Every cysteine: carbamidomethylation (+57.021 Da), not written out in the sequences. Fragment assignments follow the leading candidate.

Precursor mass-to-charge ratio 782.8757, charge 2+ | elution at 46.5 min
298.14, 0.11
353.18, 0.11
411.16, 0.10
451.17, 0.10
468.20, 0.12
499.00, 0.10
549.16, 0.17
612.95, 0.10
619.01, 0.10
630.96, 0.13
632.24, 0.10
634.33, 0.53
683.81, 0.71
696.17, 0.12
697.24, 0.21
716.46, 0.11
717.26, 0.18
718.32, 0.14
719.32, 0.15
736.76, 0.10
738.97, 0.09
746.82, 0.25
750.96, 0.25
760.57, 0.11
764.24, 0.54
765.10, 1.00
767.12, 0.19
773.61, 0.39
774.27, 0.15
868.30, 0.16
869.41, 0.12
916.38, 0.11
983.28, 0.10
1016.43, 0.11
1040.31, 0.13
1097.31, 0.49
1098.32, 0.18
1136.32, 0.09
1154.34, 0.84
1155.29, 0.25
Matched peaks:
y4: 549.16
y5 +M[+15.9949]: 696.17
y6 +A: 767.12
y7 +T: 868.30
y8 +D: 983.28
y9 +G: 1040.31
y10 +G: 1097.31
y11 +G: 1154.34
y12 2+ +L: 634.33
y13 2+ +V: 683.81
b3 +VVV: 298.14
b4 +L: 411.16
b5 +G: 468.20
b8 +GGD: 697.24
b10 +TA: 869.41
b11 +M[+15.9949]: 1016.43
y11-H2O: 1136.32
precursor-H2O 2+: 773.61
y10 isotope: 1098.32
y11 isotope: 1155.29
Matches:
- VVVLGGGDTAM[+15.9949]DCVR (99%)
Error: -1.1 ppm
Bonds covered: 10 of 14
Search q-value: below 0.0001

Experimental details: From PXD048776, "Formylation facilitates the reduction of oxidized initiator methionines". Species sampled: Escherichia coli. Recorded for this sample: method: C18 nanoLC, Orbitrap Fusion Lumos, positive mode, DDA CID. The digesting enzyme was trypsin. Frag. method: CID. Low-resolution MS/MS; allow 0.5 m/z on fragment masses.